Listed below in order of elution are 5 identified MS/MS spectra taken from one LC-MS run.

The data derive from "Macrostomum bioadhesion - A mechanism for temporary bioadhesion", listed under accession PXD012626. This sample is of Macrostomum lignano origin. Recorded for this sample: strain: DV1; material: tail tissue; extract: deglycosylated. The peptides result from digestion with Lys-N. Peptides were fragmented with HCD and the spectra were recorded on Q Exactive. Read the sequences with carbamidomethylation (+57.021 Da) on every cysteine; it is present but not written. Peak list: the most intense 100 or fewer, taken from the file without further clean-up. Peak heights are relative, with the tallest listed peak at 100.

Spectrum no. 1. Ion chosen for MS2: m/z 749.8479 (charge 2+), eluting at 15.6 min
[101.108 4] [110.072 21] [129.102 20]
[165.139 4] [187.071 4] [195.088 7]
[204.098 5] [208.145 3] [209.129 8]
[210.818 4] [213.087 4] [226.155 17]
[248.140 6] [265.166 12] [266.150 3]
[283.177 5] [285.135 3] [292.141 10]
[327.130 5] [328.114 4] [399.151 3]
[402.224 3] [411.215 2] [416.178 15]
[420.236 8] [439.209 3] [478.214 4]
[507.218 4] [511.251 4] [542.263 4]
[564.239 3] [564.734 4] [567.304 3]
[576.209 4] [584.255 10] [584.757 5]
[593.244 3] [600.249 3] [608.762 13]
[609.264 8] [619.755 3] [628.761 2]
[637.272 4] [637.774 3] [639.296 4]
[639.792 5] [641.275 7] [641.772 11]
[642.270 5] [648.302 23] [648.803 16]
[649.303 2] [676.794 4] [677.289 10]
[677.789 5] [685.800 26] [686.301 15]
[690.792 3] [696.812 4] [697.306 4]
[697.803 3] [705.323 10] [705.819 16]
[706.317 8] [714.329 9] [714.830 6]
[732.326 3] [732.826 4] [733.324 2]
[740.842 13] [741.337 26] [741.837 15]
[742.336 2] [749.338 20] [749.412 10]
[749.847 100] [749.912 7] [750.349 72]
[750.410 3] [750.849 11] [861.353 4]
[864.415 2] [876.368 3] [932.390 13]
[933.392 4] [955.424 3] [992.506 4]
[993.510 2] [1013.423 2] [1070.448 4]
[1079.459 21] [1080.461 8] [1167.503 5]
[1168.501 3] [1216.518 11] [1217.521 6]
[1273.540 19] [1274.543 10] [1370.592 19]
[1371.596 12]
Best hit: KPGHFARECPDNA (prob. 99%)
Identified fragments: 204.098 [y2], 416.178 [y4], 576.209 [y5], 861.353 [y7], 932.390 [y8], 1079.459 [y9], 1216.518 [y10], 608.762 [y10 2+], 1273.540 [y11], 637.272 [y11 2+], 1370.592 [y12], 685.800 [y12 2+], 226.155 [b2], 283.177 [b3], 420.236 [b4], 567.304 [b5], 542.263 [b9 2+], 648.302 [b11 2+], 705.323 [b12 2+], 187.071 [y2-NH3], 399.151 [y4-NH3], 600.249 [y10-NH3 2+], 628.761 [y11-NH3 2+], 676.794 [y12-H2O 2+], 677.289 [y12-NH3 2+], 208.145 [b2-H2O], 209.129 [b2-NH3], 265.166 [b3-H2O], 266.150 [b3-NH3], 402.224 [b4-H2O], 639.296 [b11-H2O 2+], 639.792 [b11-NH3 2+], 696.812 [b12-NH3 2+], 101.108 [a1], 740.842 [prec-H2O 2+], 741.337 [prec-NH3 2+], 749.847 [prec 2+], 195.088 [int(GH)], 213.087 [int(PD)], 285.135 [int(HF)], 292.141 [int(PGH)], 327.130 [int(PDN)], 439.209 [int(PGHF)], 110.072 [H immonium], 609.264 [y10 2+ 13C], 637.774 [y11 2+ 13C], 648.803 [b11 2+ 13C], 649.303 [b11 2+ 13C2], 677.789 [y12-NH3 2+ 13C], 686.301 [y12 2+ 13C], 705.819 [b12 2+ 13C], 706.317 [b12 2+ 13C2], 741.837 [prec-NH3 2+ 13C], 742.336 [prec-NH3 2+ 13C2], 750.349 [prec 2+ 13C], 750.849 [prec 2+ 13C2], 933.392 [y8 13C], 1080.461 [y9 13C], 1217.521 [y10 13C], 1274.543 [y11 13C], 1371.596 [y12 13C]

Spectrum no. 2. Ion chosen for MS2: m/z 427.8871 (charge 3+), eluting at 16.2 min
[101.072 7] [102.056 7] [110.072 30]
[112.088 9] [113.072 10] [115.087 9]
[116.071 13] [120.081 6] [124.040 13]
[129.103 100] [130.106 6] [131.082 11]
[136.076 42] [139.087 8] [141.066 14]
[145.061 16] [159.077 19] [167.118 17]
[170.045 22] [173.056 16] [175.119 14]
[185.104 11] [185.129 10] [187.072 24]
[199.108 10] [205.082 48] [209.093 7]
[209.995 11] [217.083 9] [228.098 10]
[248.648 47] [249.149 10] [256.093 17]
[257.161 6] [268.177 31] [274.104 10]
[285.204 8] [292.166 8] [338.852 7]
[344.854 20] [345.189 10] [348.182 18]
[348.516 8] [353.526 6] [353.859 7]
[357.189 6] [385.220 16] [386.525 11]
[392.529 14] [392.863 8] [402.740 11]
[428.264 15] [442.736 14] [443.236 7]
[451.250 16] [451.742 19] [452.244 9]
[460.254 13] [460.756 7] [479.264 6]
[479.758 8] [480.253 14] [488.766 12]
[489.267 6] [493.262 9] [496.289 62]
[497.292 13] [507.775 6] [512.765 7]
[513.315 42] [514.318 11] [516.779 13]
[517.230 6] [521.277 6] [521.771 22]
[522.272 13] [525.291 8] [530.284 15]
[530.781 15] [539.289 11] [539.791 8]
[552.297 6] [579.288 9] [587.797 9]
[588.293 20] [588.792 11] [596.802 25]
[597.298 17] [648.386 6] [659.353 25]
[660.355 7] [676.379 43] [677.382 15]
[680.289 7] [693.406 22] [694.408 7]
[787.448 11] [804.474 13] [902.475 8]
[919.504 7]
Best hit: KRLDYKDGTDA (prob. 99%)
Identified fragments: 205.082 [y2], 285.204 [b2], 513.315 [b4], 257.161 [b4 2+], 676.379 [b5], 804.474 [b6], 402.740 [b6 2+], 919.504 [b7], 460.254 [b7 2+], 488.766 [b8 2+], 539.289 [b9 2+], 596.802 [b10 2+], 187.072 [y2-H2O], 268.177 [b2-NH3], 496.289 [b4-NH3], 248.648 [b4-NH3 2+], 659.353 [b5-NH3], 787.448 [b6-NH3], 902.475 [b7-NH3], 451.250 [b7-H2O 2+], 451.742 [b7-NH3 2+], 479.758 [b8-H2O 2+], 480.253 [b8-NH3 2+], 530.284 [b9-H2O 2+], 587.797 [b10-H2O 2+], 588.293 [b10-NH3 2+], 648.386 [a5], 131.082 [int(GT-CO)], 141.066 [int(GT-H2O)], 145.061 [int(DG-CO)], 159.077 [int(GT)], 173.056 [int(DG)], 217.083 [int(TD)], 256.093 [int(DGT-H2O)], 274.104 [int(DGT)], 292.166 [int(YK)], 385.220 [int(RLD)], 112.088 [R-NH3 immonium], 136.076 [Y immonium], 249.149 [b4-NH3 2+ 13C], 452.244 [b7-NH3 2+ 13C], 460.756 [b7 2+ 13C], 489.267 [b8 2+ 13C], 497.292 [b4-NH3 13C], 514.318 [b4 13C], 530.781 [b9-H2O 2+ 13C], 539.791 [b9 2+ 13C], 588.792 [b10-NH3 2+ 13C], 660.355 [b5-NH3 13C], 677.382 [b5 13C]

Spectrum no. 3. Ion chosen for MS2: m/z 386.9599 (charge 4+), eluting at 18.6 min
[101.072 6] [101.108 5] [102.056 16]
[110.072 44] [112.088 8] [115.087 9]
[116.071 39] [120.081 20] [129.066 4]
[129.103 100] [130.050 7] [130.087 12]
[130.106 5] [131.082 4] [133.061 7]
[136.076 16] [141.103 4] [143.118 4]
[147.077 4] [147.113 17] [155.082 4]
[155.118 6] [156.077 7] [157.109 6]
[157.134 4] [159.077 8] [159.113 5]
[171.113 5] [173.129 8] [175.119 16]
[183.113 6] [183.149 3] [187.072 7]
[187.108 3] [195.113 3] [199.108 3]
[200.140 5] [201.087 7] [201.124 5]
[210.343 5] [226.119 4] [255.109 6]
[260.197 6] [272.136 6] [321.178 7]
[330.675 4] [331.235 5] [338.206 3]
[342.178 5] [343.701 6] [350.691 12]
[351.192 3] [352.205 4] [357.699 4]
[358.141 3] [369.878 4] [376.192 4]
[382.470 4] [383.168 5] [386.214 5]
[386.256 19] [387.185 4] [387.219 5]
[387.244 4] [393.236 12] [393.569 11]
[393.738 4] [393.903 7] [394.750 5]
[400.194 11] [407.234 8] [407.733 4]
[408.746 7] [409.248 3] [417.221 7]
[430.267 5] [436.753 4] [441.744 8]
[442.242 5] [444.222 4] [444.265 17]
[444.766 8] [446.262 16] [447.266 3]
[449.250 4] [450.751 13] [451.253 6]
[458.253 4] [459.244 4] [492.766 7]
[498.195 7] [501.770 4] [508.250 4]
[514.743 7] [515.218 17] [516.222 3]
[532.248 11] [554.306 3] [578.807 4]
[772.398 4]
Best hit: KAESQRISLDRQN (prob. 99%)
Identified fragments: 133.061 [y1], 417.221 [y3], 532.248 [y4], 200.140 [b2], 350.691 [b6 2+], 407.234 [b7 2+], 450.751 [b8 2+], 400.194 [y3-NH3], 515.218 [y4-NH3], 492.766 [y8-NH3 2+], 183.113 [b2-NH3], 342.178 [b6-NH3 2+], 441.744 [b8-H2O 2+], 101.108 [a1], 101.072 [Q immonium], 102.056 [E immonium], 112.088 [R-NH3 immonium], 351.192 [b6 2+ 13C], 407.733 [b7 2+ 13C], 442.242 [b8-H2O 2+ 13C], 451.253 [b8 2+ 13C], 516.222 [y4-NH3 13C]

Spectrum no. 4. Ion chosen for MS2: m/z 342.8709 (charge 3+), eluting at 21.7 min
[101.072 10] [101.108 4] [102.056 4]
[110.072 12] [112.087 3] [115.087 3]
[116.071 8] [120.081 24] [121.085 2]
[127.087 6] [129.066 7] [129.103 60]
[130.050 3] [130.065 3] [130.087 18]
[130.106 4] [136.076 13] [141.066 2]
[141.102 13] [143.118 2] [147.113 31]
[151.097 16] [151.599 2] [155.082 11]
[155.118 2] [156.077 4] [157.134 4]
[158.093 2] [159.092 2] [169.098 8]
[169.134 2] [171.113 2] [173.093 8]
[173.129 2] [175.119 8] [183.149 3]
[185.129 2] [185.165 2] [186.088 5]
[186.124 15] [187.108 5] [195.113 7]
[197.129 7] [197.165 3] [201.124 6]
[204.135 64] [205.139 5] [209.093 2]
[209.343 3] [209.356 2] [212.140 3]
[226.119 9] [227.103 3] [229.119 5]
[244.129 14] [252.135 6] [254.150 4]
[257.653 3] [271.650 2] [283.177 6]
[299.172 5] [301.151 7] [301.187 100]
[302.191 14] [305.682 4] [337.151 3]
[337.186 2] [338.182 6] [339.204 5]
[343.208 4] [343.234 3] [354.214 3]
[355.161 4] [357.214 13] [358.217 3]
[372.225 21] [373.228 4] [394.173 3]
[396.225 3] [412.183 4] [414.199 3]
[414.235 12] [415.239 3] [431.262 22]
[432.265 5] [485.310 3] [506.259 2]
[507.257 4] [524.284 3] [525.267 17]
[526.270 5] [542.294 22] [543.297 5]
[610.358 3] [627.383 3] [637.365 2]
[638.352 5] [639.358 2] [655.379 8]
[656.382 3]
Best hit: KDLGQLAPGK (prob. 99%)
Identified fragments: 147.113 [y1], 204.135 [y2], 301.187 [y3], 151.097 [y3 2+], 372.225 [y4], 485.310 [y5], 244.129 [b2], 357.214 [b3], 414.235 [b4], 542.294 [b5], 271.650 [b5 2+], 655.379 [b6], 129.103 [y1-H2O], 130.087 [y1-NH3], 186.124 [y2-H2O], 187.108 [y2-NH3], 283.177 [y3-H2O], 354.214 [y4-H2O], 226.119 [b2-H2O], 227.103 [b2-NH3], 339.204 [b3-H2O], 396.225 [b4-H2O], 524.284 [b5-H2O], 525.267 [b5-NH3], 637.365 [b6-H2O], 638.352 [b6-NH3], 101.108 [a1], 627.383 [a6], 127.087 [int(PG-CO)], 141.102 [int(AP-CO)], 143.118 [int(LG-CO)], 155.082 [int(PG)], 157.134 [int(LA-CO)], 158.093 [int(GQ-CO)], 169.098 [int(AP)], 171.113 [int(LG)], 185.129 [int(LA)], 186.088 [int(GQ)], 201.124 [int(DL-CO)], 229.119 [int(DL)], 299.172 [int(LGQ)], 414.199 [int(DLGQ)], 101.072 [Q immonium], 151.599 [y3 2+ 13C], 205.139 [y2 13C], 302.191 [y3 13C], 358.217 [b3 13C], 373.228 [y4 13C], 415.239 [b4 13C], 526.270 [b5-NH3 13C], 543.297 [b5 13C], 639.358 [b6-NH3 13C], 656.382 [b6 13C]

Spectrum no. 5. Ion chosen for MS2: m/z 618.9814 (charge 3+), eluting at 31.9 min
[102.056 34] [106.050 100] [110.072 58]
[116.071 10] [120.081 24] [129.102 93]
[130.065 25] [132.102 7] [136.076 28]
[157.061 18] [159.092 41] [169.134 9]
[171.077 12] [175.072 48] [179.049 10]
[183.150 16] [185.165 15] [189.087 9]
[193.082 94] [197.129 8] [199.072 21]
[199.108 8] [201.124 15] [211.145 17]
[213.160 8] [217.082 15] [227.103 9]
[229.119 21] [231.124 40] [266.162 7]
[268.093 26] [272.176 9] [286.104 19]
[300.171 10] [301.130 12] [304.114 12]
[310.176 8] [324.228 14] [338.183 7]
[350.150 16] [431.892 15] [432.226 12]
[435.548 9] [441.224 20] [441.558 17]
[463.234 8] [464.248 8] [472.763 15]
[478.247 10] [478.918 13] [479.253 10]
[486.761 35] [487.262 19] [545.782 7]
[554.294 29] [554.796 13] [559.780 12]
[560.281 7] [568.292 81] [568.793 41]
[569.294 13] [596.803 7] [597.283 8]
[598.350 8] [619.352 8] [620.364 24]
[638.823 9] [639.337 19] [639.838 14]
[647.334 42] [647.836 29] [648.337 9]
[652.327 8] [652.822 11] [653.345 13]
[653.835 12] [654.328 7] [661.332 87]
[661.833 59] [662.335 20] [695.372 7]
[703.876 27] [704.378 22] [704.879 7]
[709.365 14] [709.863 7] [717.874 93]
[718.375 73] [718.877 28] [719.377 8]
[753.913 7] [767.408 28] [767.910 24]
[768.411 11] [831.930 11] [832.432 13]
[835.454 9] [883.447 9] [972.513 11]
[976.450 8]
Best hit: KAGGDRHLHYWLVESS (prob. 99%)
Identified fragments: 106.050 [y1], 193.082 [y2], 835.454 [b8], 972.513 [b9], 486.761 [b9 2+], 568.292 [b10 2+], 661.332 [b11 2+], 717.874 [b12 2+], 767.408 [b13 2+], 831.930 [b14 2+], 175.072 [y2-H2O], 304.114 [y3-H2O], 120.081 [b3-H2O 2+], 478.247 [b9-NH3 2+], 559.780 [b10-NH3 2+], 652.327 [b11-H2O 2+], 652.822 [b11-NH3 2+], 709.365 [b12-NH3 2+], 185.165 [int(LV-CO)], 189.087 [int(ES-CO)], 199.072 [int(ES-H2O)], 201.124 [int(VE-CO)], 213.160 [int(LV)], 217.082 [int(ES)], 229.119 [int(VE)], 272.176 [int(WL-CO)], 300.171 [int(WL)], 301.130 [int(HY)], 350.150 [int(YW)], 463.234 [int(YWL)], 102.056 [E immonium], 110.072 [H immonium], 136.076 [Y immonium], 159.092 [W immonium], 487.262 [b9 2+ 13C], 560.281 [b10-NH3 2+ 13C], 568.793 [b10 2+ 13C], 569.294 [b10 2+ 13C2], 661.833 [b11 2+ 13C], 662.335 [b11 2+ 13C2], 709.863 [b12-NH3 2+ 13C], 718.375 [b12 2+ 13C], 718.877 [b12 2+ 13C2], 719.377 [b12 2+ 13C3], 767.910 [b13 2+ 13C], 768.411 [b13 2+ 13C2], 832.432 [b14 2+ 13C]